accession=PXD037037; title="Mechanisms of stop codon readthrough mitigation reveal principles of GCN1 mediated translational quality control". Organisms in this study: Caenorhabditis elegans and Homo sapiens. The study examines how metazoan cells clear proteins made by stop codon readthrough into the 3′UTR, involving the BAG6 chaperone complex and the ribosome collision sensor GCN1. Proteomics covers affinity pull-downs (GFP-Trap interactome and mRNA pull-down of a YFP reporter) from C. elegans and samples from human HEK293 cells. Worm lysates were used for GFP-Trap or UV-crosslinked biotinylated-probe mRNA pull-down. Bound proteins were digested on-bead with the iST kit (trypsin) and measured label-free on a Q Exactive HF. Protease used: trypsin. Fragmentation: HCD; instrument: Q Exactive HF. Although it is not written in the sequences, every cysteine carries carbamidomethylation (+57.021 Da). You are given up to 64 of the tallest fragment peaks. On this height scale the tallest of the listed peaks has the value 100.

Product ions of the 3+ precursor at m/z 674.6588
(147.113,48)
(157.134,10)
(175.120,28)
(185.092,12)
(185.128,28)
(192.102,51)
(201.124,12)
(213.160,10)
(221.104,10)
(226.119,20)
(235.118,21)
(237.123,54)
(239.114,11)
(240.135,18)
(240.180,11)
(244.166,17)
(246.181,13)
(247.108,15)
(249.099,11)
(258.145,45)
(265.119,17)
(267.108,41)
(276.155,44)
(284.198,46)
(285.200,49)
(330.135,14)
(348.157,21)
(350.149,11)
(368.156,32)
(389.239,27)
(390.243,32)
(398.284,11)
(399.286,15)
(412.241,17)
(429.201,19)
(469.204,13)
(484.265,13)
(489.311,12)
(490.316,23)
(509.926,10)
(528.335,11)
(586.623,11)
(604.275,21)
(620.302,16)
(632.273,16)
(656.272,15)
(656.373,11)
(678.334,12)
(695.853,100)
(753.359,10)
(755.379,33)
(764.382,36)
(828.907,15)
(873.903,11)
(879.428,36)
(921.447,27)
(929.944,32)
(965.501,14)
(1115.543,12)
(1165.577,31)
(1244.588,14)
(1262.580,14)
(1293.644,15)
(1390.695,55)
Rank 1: YTTEHPQAEQIRYEEK, probability 99%
PTMs: none
Chemical formula: C88H132N24O31
Mass error: +2.7 ppm
Matched intensity: 59%
Protein match: Protein F37C4.5 (F37C4.5, O44400)
Organism: Caenorhabditis elegans
Precursor neutral mass: 2020.955 Da
Residues the ladder does not order: A8-E9, Q10-E14
Fragment annotation: y1 (147.113); y2 (276.155); y7 (965.501); y9 (1165.577); y10 (1293.644); y11 (1390.695); y11^2+ (695.853); y12^2+ (764.382); y13^2+ (828.907); y14^2+ (879.428); y14^3+ (586.623); y15^2+ (929.944); y15^3+ (620.302); b2 (265.119); b5 (632.273); b14^2+ (873.903); y2-18 (258.145); y12-18^2+ (755.379); y15-17^2+ (921.447); b2-18 (247.108); b3-18 (348.157); a2 (237.123); a5 (604.275); PQ internal (226.119); HP internal (235.118); EH-28 internal (239.114); EH-18 internal (249.099); EH internal (267.108); TEH-18 internal (350.149); TEH internal (368.156); TTEH internal (469.204)